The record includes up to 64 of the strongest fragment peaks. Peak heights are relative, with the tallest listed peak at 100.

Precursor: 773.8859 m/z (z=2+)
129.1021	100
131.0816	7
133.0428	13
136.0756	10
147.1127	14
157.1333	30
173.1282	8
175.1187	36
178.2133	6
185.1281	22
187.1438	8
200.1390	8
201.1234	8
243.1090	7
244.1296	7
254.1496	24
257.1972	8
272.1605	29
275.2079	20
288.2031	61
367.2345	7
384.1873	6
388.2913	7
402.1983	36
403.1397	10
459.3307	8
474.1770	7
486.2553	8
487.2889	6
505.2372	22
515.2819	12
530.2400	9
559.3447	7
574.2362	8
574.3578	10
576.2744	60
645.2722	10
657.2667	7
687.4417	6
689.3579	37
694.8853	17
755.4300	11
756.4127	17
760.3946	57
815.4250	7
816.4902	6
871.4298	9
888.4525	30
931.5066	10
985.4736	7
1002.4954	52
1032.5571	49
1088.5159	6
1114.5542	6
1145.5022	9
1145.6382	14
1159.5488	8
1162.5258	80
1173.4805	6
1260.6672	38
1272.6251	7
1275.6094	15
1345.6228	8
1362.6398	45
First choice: AISLC[Carbamidomethyl]NQAIASNER
Match probability: 99%
PTMs: carbamidomethylation on C5
Formula: C62H107N21O23S
Calculated monoisotopic mass: 1545.7569 Da
Error: +0.2 ppm
Explained intensity: 52%
Order not shown by the fragments: A1-I2, S11-E13
Ion assignments:
- 133.0428: imm. C(cam)
- 157.1333: a2
- 173.1282: int. IS-CO
- 175.1187: y1
- 185.1281: b2
- 201.1234: int. IS
- 243.1090: int. NQ
- 254.1496: b3-H2O
- 272.1605: b3
- 367.2345: b4-H2O
- 403.1397: int. C[Carbamidomethyl]NQ
- 474.1770: int. C[Carbamidomethyl]NQA
- 505.2372: y4
- 576.2744: y5
- 689.3579: y6
- 760.3946: y7
- 871.4298: y8-NH3
- 888.4525: y8
- 985.4736: y9-NH3
- 1002.4954: y9
- 1145.5022: y10-NH3
- 1162.5258: y10
- 1275.6094: y11
- 1345.6228: y12-NH3
- 1362.6398: y12

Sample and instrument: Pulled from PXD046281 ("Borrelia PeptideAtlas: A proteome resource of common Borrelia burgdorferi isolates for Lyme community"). The sample was taken from Borreliella burgdorferi. The sample: run type: fraction series; strain: B31-5A4; extract: total proteome, high pH reversed-phase fractionation; fraction: fraction 1.